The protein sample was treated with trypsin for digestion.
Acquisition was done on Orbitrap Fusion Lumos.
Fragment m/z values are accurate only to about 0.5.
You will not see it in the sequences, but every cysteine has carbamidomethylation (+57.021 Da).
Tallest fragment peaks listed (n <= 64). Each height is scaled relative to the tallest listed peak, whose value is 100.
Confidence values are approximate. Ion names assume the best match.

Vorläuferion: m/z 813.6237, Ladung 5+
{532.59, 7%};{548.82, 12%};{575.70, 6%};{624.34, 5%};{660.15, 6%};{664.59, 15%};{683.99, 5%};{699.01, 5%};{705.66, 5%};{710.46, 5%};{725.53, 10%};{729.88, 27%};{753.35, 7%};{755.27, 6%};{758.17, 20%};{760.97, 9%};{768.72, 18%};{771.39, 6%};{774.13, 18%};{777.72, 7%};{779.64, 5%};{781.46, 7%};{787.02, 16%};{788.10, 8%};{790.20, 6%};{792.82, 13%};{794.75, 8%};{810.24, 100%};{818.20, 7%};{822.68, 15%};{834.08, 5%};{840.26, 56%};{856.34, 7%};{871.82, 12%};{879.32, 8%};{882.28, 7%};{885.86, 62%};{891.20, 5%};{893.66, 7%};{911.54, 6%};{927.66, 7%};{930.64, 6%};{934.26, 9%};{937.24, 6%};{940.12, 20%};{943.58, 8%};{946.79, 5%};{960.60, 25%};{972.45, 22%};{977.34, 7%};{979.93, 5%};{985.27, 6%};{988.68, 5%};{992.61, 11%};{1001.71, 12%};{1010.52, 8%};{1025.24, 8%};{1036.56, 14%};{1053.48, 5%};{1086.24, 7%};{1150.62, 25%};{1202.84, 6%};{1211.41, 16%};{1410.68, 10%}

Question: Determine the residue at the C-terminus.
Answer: Residue: arginine (R).

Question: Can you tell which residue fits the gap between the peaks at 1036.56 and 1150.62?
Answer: The peaks are 114.06 apart, matching asparagine (N) with residue mass 114.04.

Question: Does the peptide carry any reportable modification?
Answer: No modifications to list.

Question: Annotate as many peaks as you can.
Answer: 774.13 y(14)^2; 1025.24 y(19)^2; 885.86 y(24)^3; 940.12 y(25)^3 +Y; 972.45 y(26)^3 +P; 1036.56 b(9); 1150.62 b(10) +N; 624.34 b(11)^2 +P; 1410.68 b(12) +Y; 930.64 b(16)^2; 1211.41 b(21)^2; 725.53 y(6) or y(13)^2; 822.68 y(15)^2 or y(7); 840.26 b(22)^3 or y(23)^3; 810.24 prec-H2O^5

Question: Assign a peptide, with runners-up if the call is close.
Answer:
- VQTDRPIPENPYHSKPRPPPNPPAEGELKPSRYGSR [very high, 99%]

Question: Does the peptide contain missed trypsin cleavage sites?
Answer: Cleavage did not occur after R32; the total is 1.